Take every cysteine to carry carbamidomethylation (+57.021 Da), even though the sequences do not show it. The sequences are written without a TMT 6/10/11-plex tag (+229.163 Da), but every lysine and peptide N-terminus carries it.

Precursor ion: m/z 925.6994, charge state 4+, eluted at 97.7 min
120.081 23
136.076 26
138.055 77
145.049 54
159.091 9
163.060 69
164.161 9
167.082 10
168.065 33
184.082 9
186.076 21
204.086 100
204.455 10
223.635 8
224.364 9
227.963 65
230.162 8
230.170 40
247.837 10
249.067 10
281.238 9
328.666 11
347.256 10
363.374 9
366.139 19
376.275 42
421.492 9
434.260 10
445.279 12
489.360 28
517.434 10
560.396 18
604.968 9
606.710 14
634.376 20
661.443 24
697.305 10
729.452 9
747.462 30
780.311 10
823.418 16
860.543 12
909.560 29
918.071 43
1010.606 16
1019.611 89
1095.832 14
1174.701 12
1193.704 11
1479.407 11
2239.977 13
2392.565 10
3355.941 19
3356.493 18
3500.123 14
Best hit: GFLSILSN[Glycan:HexNAc2Hex9]LTAIK
Chance of being right: 90%
Mods: an N-glycan of composition HexNAc2Hex9 on N8 | Theoretical neutral mass: 3698.7675 Da | Share of listed intensity explained: 52% | Bond coverage: 8 of 12 | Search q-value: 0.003 | Order not shown by the fragments: G1-F2, L3-S4, S7-L9
Peak assignments:
y1 376.275
y2 489.360
y3 560.396
y4 661.443
b2 434.260
b4 634.376
b5 747.462
b6 860.543
b9 1174.701
b5-H2O 729.452
HexNAc fragment 138.055
HexNAc-2H2O 168.065
HexNAc-H2O 186.076
HexNAc 204.086
HexHexNAc 366.139
Y0^2+ 918.071
Y1^2+ 1019.611
imm(F) 120.081
whole tag 230.170

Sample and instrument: Sample: Drosophila melanogaster. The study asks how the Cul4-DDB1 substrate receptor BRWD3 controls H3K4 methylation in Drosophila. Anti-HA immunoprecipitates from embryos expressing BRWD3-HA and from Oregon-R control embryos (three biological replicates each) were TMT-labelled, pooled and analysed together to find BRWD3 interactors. The sample: material: embryos; time: 18-24 h after egg laying; extract: anti-HA immunoprecipitation; mixed conditions: BRWD3-HA IP and Oregon-R control IP, 3 replicates each. Proteins were digested with trypsin. Which instrument and fragmentation? Orbitrap Fusion and HCD.